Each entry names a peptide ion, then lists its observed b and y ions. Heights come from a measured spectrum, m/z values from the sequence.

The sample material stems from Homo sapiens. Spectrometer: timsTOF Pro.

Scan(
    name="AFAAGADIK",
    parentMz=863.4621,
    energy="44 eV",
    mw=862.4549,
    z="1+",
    mz=np.array([290.150, 361.187, 375.224, 418.208, 446.261, 489.246, 503.282, 574.320, 604.273, 645.357, 717.357]),
    rel_int=np.array([356, 427, 296, 395, 324, 364, 1000, 198, 613, 300, 372]),
    assignment=["b3", "b4", "y3", "b5", "y4", "b6", "y5", "y6", "b7", "y7", "b8"]
)

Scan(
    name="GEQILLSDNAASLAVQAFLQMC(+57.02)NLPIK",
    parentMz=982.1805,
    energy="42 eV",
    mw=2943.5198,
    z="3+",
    mz=np.array([357.250, 428.214, 541.298, 584.377, 654.382, 744.407, 856.441, 875.448, 1003.506, 1041.521, 1116.590, 1263.659, 1632.860]),
    rel_int=np.array([359, 1000, 458, 472, 493, 584, 310, 465, 394, 486, 465, 430, 260]),
    assignment=["y3", "b4", "b5", "y5", "b6", "y6", "b8", "y7", "y8", "b10", "y9", "y10", "y14"]
)

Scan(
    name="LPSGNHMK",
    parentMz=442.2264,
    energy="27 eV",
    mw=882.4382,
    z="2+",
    mz=np.array([278.153, 415.212, 586.277, 606.299, 673.309, 770.361]),
    rel_int=np.array([668, 799, 497, 592, 533, 1000]),
    assignment=["y2", "y3", "y5", "b6", "y6", "y7"]
)

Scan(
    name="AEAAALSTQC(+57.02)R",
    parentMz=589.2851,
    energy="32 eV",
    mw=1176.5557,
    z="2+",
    mz=np.array([272.124, 335.150, 343.161, 414.198, 463.208, 564.256, 651.288, 764.372, 835.409, 906.446, 977.483, 1106.526]),
    rel_int=np.array([481, 464, 1000, 470, 685, 304, 575, 630, 967, 470, 641, 309]),
    assignment=["b3", "y2", "b4", "b5", "y3", "y4", "y5", "y6", "y7", "y8", "y9", "y10"]
)

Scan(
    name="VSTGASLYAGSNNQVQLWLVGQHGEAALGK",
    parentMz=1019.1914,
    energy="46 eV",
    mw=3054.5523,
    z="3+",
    mz=np.array([459.293, 616.330, 645.357, 779.393, 782.416, 850.430, 907.452, 967.496, 974.524, 1031.545, 1066.564, 1075.061, 1103.572, 1139.090, 1179.648, 1220.622, 1277.164, 1320.680, 1384.709]),
    rel_int=np.array([549, 617, 549, 850, 466, 391, 286, 564, 474, 594, 361, 1000, 556, 880, 586, 496, 241, 481, 654]),
    assignment=["y5", "b7", "y7", "b8", "y8", "b9", "b10", "y10", "y18 2+", "y19 2+", "y11", "y20 2+", "y21 2+", "y22 2+", "y12", "y23 2+", "y24 2+", "y25 2+", "y27 2+"]
)

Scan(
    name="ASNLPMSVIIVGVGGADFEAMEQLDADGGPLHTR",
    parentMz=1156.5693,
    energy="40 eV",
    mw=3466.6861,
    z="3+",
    mz=np.array([386.203, 614.297, 737.405, 800.397, 913.481, 1026.565, 1038.496, 1065.481, 1093.992, 1172.037, 1221.571, 1338.745, 1427.706, 1541.752]),
    rel_int=np.array([632, 458, 432, 497, 71, 387, 181, 490, 845, 613, 471, 239, 1000, 452]),
    assignment=["b4", "b6", "y7", "b8", "b9", "b10", "y10", "y20 2+", "y21 2+", "y23 2+", "y24 2+", "b14", "y28 2+", "y30 2+"]
)